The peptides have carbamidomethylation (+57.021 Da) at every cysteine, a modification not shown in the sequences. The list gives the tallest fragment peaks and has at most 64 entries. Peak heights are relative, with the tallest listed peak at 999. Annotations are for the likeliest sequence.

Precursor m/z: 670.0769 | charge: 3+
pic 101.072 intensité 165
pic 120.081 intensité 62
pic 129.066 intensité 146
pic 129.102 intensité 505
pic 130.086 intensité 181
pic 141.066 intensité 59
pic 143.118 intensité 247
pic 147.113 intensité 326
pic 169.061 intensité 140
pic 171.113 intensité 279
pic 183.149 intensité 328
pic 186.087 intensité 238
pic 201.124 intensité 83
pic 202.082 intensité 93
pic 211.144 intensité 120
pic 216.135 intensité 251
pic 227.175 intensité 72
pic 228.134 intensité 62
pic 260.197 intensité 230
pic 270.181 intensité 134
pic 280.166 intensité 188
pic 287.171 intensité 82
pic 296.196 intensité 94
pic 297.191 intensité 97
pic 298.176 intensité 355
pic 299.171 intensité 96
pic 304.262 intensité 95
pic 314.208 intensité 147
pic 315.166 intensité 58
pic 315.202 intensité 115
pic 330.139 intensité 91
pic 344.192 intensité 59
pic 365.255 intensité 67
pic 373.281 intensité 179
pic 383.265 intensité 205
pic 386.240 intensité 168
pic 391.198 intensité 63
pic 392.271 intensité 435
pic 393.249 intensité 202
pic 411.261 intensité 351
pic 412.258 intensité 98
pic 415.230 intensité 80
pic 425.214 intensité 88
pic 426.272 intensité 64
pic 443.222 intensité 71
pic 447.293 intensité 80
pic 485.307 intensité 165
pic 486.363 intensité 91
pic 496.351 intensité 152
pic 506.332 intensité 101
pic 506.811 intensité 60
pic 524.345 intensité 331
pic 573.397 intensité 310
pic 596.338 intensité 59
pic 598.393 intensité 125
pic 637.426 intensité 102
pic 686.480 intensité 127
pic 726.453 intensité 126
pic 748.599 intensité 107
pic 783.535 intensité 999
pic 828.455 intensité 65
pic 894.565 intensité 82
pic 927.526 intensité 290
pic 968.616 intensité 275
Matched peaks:
mz,ion
783.535,y(7)
129.102,y(1)-H2O
392.271,y(7)++
298.176,b(3)-NH3
411.261,internal-PLSL
524.345,internal-PLSLL
183.149,internal-PL-CO
147.113,y(1)
573.397,y(5)
927.526,b(11)
171.113,internal-VA
968.616,y(9)
216.135,b(2)
143.118,internal-VA-CO
186.087,internal-GQ
260.197,y(2)
383.265,y(7)-H2O++
130.086,y(1)-NH3
373.281,y(3)
386.240,b(4)
485.307,b(5)
101.072,immonium Q
314.208,internal-LSL
129.066,internal-GA
270.181,internal-VAV
686.480,y(6)
726.453,b(8)
598.393,b(6)
211.144,internal-PL
315.202,b(3)
637.426,internal-PLSLLL
297.191,b(3)-H2O
299.171,internal-IGQ
296.196,internal-LSL-H2O
202.082,internal-SGG
486.363,y(4)
201.124,internal-LS
894.565,y(8)-NH3
447.293,y(8)-H2O++
227.175,internal-LL
228.134,internal-GGI
315.166,internal-SGGI
Best match: SKVAVLGASGGIGQPLSLLLK
ID confidence: 99%
Formula: C91H162N24O26; Bonds covered: 15 of 20; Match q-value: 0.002; Termini: one end was not made by the enzyme; Residues the ladder does not order: S1-K2, G7-A8, S9-G11, G13-Q14

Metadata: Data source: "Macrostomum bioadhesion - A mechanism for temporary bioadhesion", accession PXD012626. Source organism: Macrostomum lignano. Conditions of this sample: strain: DV1. Protein digestion was performed with trypsin. Instrument and fragmentation method: Q Exactive, HCD.